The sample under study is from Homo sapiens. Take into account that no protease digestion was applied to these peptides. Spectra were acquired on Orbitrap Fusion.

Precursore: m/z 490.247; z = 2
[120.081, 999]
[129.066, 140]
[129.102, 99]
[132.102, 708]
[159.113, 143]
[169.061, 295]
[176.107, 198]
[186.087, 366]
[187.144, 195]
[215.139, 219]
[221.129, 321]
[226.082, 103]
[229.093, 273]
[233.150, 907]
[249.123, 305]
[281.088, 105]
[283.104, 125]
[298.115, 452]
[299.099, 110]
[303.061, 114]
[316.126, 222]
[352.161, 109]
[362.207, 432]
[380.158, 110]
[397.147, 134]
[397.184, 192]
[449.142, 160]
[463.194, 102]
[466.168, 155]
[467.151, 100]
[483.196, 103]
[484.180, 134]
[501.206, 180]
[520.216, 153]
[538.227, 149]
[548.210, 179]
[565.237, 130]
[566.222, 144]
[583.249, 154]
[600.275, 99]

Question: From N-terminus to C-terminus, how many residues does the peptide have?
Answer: It has 9 residues.

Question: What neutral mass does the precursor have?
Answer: 978.479 Da, calculated as (m/z − 1.00728) × 2.

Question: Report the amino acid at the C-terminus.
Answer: L/I = leucine or isoleucine.

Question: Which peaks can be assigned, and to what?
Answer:
mz,ion
132.10,y1
233.15,y2
186.09,b2
501.21,b5
600.28,b6
215.14,y2-H2O
362.21,y3-H2O
169.06,b2-NH3
283.10,b3-NH3
397.15,b4-NH3
483.20,b5-H2O
484.18,b5-NH3
583.25,b6-NH3
221.13,int. FT-CO
229.09,int. NN
249.12,int. FT
298.12,int. NNS-H2O
316.13,int. NNS
120.08,immonium F

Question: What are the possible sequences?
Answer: GQNNSVFTL
Estimated probability: 0.99
Competing matches: nothing close

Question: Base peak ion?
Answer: m/z 120.081 is assigned as immonium F, that is, the immonium ion of phenylalanine.

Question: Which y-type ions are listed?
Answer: y1 and y2.

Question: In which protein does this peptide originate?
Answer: Vacuolar protein-sorting-associated protein 25 (VPS25, Q9BRG1), residues 119 to 127.

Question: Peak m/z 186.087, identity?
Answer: m/z 186.087 is identified as b2, representing the first 2 residues (GQ), charge 1+.